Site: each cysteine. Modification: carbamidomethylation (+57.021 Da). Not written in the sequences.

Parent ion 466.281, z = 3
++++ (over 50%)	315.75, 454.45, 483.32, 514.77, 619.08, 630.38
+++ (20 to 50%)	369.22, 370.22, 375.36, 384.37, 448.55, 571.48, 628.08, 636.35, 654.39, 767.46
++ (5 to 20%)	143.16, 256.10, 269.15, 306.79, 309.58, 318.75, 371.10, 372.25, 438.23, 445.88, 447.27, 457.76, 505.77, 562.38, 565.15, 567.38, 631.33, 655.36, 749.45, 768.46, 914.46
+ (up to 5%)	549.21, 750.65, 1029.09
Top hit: AAILPTSIFLTNK[Label:13C(6)15N(2)], secure
Modifications: a heavy SILAC label on K13; Chemical formula: C59[13C]6H109N13[15N]2O18; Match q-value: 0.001; Protein match: Protein arginine N-methyltransferase 5 (PRMT5, O14744); Location: 228-240; Observed mass: 1395.821 Da
Explained peaks:
630.38 → y5
514.77 → y9 2+ or b10 2+
483.32 → y4
315.75 → y5 2+
619.08 → y11-H2O 2+
370.22 → y3
375.36 → b8-H2O 2+
628.08 → y11 2+
767.46 → b8
654.39 → b7
571.48 → y10 2+
636.35 → b7-H2O
369.22 → b4
384.37 → b8 2+
372.25 → y6 2+
565.15 → b11 2+
631.33 → y5 13C
914.46 → b9
768.46 → b8 13C
438.23 → a5
749.45 → b8-H2O
318.75 → b7-H2O 2+
256.10 → b3
371.10 → y3 13C
655.36 → b7 13C
562.38 → y10-H2O 2+
269.15 → y2
306.79 → y5-H2O 2+
567.38 → b6
143.16 → b2
549.21 → b6-H2O

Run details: The sample originates from Homo sapiens. Conditions of this sample: strain: HEK293 Flp-In T-REx; material: GFP-Trap immunoprecipitate from whole-cell extract; treatment: doxycycline induction of GFP-tagged bait; time: 3 h induction; extract: SDS-PAGE gel slices, in-gel trypsin digest; mixed silac conditions: parental control cells (light), GFP-NHP2 (medium), GFP-GAR1 (heavy). Cleaved with trypsin. Acquisition was done on LTQ Orbitrap Elite. Low-resolution MS/MS; allow 0.5 m/z on fragment masses.